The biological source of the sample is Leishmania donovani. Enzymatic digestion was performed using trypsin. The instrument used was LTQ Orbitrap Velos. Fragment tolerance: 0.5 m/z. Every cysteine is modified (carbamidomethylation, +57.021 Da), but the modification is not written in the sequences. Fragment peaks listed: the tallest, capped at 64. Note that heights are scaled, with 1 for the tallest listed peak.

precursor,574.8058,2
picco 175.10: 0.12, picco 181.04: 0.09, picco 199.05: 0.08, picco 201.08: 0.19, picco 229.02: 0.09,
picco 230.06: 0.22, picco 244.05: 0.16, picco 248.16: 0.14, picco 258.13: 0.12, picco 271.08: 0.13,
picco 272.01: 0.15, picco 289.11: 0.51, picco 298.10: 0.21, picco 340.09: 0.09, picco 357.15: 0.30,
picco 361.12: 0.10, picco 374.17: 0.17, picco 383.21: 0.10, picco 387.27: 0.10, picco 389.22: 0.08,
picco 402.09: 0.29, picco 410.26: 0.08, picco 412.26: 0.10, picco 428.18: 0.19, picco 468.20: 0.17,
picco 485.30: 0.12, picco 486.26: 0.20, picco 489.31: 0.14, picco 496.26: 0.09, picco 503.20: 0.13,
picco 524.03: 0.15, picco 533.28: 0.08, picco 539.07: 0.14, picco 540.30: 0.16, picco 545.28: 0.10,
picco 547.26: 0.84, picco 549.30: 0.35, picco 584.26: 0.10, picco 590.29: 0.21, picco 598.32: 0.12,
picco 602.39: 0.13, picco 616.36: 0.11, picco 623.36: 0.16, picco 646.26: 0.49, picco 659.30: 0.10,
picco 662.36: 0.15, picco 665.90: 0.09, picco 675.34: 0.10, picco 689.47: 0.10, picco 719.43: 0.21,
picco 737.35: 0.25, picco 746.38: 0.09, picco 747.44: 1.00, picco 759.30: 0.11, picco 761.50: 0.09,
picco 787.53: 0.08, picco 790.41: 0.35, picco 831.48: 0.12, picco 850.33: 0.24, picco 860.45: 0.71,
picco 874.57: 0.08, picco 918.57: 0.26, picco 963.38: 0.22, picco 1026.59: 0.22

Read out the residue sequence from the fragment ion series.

For precursor m/z 574.8058 and charge 2+: neutral mass 1147.597 Da.

y ladder from the C-terminus, baseline water + proton = 19.018:
y2 248.16: +229.14 = a gap, perhaps D + N, or K/Q + T
y3 361.12: +112.96 = L/I
y 547.26: +186.14 = a gap, perhaps W, or A + D, or E + G, or S + V
y 646.26: +99.00 = V
y 747.44: +101.18 = T
y 860.45: +113.01 = L/I
MH+ minus the last y ion: 288.15 = a gap, perhaps C(+57.02) + K/Q

The b series is read from the N-terminus and starts from a proton (1.007):
b2 289.11: +288.10 = a gap, perhaps C(+57.02) + K/Q
b3 402.09: +112.98 = L/I
b4 503.20: +101.11 = T
b5 602.39: +99.19 = V
b6 659.30: +56.91 = G

b 659.30 plus y 361.12 differs from the neutral mass plus two protons by 129.19 = E

Result: <288.10>LTVGEL<229.14>, incomplete where a mass is shown. Read L as L or I.

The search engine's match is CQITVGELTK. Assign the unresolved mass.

Gap 288.10 -> C[Carbamidomethyl]Q (288.089)
Gap 229.14 -> TK (229.143)
Total: 1147.591 Da calculated, 1147.597 Da from the precursor.

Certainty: 99%
Fragment annotation:
ion	m/z
y(2)	248.16
y(3)	361.12
y(5)	547.26
y(6)	646.26
y(7)	747.44
y(8)	860.45
b(2)	289.11
b(3)	402.09
b(4)	503.20
b(5)	602.39
b(6)	659.30
y(2)-H2O	230.06
b(2)-H2O	271.08
b(2)-NH3	272.01
b(5)-H2O	584.26
a(3)	374.17